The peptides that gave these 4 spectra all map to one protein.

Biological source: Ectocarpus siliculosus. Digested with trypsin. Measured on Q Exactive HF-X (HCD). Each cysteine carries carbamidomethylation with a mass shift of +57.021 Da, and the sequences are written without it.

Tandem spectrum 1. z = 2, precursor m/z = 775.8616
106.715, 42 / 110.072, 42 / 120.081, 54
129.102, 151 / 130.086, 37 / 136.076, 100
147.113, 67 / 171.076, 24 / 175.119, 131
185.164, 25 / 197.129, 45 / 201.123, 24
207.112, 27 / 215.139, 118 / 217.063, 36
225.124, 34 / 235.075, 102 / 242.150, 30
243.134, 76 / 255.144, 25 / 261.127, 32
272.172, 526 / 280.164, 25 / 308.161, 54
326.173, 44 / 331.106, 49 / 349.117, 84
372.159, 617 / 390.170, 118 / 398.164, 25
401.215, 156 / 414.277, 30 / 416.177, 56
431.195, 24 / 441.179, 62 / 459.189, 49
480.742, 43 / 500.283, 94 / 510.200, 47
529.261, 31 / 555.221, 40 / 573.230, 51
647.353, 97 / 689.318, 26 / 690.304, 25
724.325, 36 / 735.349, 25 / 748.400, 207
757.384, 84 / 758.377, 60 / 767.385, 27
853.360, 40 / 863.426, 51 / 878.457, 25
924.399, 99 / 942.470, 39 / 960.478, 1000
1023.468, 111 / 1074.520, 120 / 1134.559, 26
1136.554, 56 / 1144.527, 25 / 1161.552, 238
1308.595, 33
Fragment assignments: 120.081: immonium F | 175.119: y(1) | 215.139: a(2) | 217.063: int(M[Oxidation]S-H2O) | 225.124: b(2)-H2O | 235.075: int(M[Oxidation]S) | 243.134: b(2) | 255.144: y(2)-NH3 | 261.127: int(LM[Oxidation]) | 272.172: y(2) | 326.173: b(3)-CH4SO | 331.106: int(M[Oxidation]SN-H2O) | 349.117: int(M[Oxidation]SN) | 372.159: b(3)-H2O | 390.170: b(3) | 401.215: y(3) | 459.189: b(4)-H2O | 480.742: y(8)²⁺ | 500.283: y(4) | 573.230: b(5)-H2O | 647.353: y(5) | 689.318: int(PDTFVE) | 748.400: y(6) | 863.426: y(7) | 942.470: y(8)-H2O | 960.478: y(8) | 1074.520: y(9) | 1144.527: y(10)-NH3 | 1161.552: y(10) | 1308.595: y(11)
Peptide call: ELM[Oxidation]SNPDTFVEPR
Est. probability: 0.99
Probably co-isolated: GDTAAIVAEQNCFR [z=2] - 416.177: b(5) | 529.261: b(6) | 853.360: y(6) | 924.399: y(7) | 1023.468: y(8) | 1136.554: y(9)

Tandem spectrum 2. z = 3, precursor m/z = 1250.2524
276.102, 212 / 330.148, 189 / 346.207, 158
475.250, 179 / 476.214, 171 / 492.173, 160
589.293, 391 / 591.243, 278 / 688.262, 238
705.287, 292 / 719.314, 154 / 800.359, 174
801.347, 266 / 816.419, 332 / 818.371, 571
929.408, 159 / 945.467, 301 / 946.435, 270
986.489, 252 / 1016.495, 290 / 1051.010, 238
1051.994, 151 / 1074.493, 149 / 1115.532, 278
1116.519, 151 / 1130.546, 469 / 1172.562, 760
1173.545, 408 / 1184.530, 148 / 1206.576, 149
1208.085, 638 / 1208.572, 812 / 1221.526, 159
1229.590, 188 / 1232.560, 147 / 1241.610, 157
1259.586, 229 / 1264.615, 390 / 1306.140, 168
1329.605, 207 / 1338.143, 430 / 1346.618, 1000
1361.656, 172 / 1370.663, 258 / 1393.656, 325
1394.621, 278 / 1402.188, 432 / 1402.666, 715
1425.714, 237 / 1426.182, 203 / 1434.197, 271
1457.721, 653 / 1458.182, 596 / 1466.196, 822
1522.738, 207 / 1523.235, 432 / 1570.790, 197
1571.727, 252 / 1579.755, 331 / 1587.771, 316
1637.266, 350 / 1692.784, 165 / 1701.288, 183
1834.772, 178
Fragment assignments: 276.102: int(M[Oxidation]Q) | 330.148: b(3)-H2O | 346.207: y(3) | 475.250: y(4) | 476.214: b(4) | 492.173: int(TM[Oxidation]QD) | 589.293: y(5) | 591.243: b(5) | 688.262: b(6)-NH3 | 705.287: b(6) | 800.359: b(7)-H2O | 801.347: b(7)-NH3 | 816.419: y(7) | 818.371: b(7) | 929.408: b(8)-NH3 | 945.467: y(8) | 946.435: b(8) | 986.489: y(17)²⁺ | 1016.495: y(9) | 1051.010: y(18)²⁺ | 1074.493: b(9) | 1115.532: y(19)²⁺ | 1130.546: y(10) | 1172.562: y(20)²⁺ | 1208.085: y(21)²⁺ | 1221.526: b(10) | 1259.586: y(11) | 1264.615: y(22)²⁺ | 1306.140: y(23)-CH4SO²⁺ | 1329.605: y(12)-NH3 | 1338.143: y(23)²⁺ | 1346.618: y(12) | 1393.656: b(24)-H2O²⁺ | 1402.666: b(24)²⁺ | 1434.197: y(25)-CH4SO²⁺ | 1458.182: b(25)-H2O²⁺ | 1466.196: y(25)²⁺ | 1522.738: y(26)²⁺ | 1523.235: y(26)²⁺ iso1 | 1571.727: b(27)-H2O²⁺ | 1579.755: y(27)²⁺ | 1587.771: y(14) | 1637.266: y(28)²⁺ | 1692.784: y(29)-NH3²⁺ | 1701.288: y(29)²⁺
Peptide call: VTM[Oxidation]QDNIQQM[Oxidation]LANEERLDQISENAENLNEQAK
Est. probability: 0.99

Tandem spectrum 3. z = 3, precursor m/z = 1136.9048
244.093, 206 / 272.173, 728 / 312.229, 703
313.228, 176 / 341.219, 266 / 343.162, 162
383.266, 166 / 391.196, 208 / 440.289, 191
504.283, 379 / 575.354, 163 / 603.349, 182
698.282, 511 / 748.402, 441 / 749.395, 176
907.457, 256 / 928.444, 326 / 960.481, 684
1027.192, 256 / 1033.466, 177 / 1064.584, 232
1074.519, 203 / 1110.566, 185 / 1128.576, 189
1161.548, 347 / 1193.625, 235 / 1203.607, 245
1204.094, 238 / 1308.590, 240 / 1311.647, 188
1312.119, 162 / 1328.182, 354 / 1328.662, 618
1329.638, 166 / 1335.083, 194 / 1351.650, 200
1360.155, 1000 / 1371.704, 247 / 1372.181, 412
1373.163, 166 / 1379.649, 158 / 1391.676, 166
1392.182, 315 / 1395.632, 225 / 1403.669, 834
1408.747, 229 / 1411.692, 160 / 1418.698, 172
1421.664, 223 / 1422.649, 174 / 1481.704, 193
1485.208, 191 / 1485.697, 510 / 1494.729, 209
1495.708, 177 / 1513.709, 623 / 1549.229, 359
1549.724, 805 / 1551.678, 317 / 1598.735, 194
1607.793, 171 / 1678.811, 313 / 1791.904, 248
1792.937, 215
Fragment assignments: 272.173: y(2) | 312.229: b(3) | 341.219: int(LVAG) | 383.266: b(4) | 391.196: int(VAGY) | 440.289: b(5) | 575.354: a(6) | 603.349: b(6) | 748.402: y(6) | 960.481: y(8) | 1074.519: y(9) | 1110.566: y(19)²⁺ | 1161.548: y(10) | 1203.607: y(21)²⁺ | 1308.590: y(11) | 1311.647: y(23)²⁺ | 1351.650: y(24)-NH3²⁺ | 1360.155: y(24)²⁺ | 1373.163: b(26)-NH3²⁺ | 1403.669: y(25)²⁺ | 1421.664: y(12) | 1485.208: y(26)²⁺ | 1513.709: y(27)²⁺ | 1549.229: y(28)²⁺ | 1549.724: y(28)²⁺ iso1 | 1678.811: y(14) | 1791.904: y(15)
Peptide call: VLVAGYSPSEADDSLIIKELM[Oxidation]SNPDTFVEPR
Est. probability: 0.99

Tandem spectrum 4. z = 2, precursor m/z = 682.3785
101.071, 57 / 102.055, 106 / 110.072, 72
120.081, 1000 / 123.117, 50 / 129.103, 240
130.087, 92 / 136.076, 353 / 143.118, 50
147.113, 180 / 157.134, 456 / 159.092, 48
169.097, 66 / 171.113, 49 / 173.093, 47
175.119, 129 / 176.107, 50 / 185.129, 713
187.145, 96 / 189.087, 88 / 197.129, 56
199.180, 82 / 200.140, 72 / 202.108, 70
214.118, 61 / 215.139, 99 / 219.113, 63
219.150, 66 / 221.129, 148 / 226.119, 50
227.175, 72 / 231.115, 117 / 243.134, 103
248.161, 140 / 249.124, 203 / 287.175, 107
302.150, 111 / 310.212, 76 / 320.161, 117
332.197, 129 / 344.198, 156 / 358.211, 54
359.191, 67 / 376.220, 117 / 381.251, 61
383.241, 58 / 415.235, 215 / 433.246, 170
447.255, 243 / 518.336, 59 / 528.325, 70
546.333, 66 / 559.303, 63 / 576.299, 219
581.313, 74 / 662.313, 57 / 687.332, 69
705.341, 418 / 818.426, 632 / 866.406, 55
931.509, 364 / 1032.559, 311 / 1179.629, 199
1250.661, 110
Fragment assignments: 101.071: immonium Q | 102.055: immonium E | 120.081: immonium F | 129.103: y(1)-H2O | 130.087: y(1)-NH3 | 147.113: y(1) | 157.134: a(2) | 185.129: b(2) | 187.145: int(TL-CO) | 197.129: int(TL-H2O) | 199.180: int(LL-CO) | 215.139: int(TL) | 219.113: int(AF) | 221.129: int(FT-CO) | 227.175: int(LL) | 231.115: int(FT-H2O) | 243.134: int(LE) | 248.161: y(2) | 249.124: int(FT) | 302.150: int(AFT-H2O) | 320.161: int(AFT) | 332.197: b(3) | 358.211: y(3)-H2O | 359.191: y(3)-NH3 | 376.220: y(3) | 415.235: b(4)-H2O | 433.246: b(4) | 447.255: y(4) | 518.336: a(5) | 528.325: b(5)-H2O | 546.333: b(5) | 576.299: y(5) | 581.313: y(10)-H2O²⁺ | 687.332: y(6)-H2O | 705.341: y(6) | 818.426: y(7) | 931.509: y(8) | 1032.559: y(9) | 1179.629: y(10) | 1250.661: y(11)
Peptide call: IAFTLLEEAQTK
Est. probability: 0.99

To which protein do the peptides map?
Soluble NSF Attachment Protein (SNAP) Receptor (SNARE), Vesicle-associated membrane protein (SNR6, D8LQ56).

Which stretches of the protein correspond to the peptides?
VLVAGYSPSEADDSLIIKELMSNPDTFVEPR (17-47), ELMSNPDTFVEPR (35-47), IAFTLLEEAQTK (82-93), VTMQDNIQQMLANEERLDQISENAENLNEQAK (146-177).

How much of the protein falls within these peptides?
33% of the sequence (75 out of 225 residues).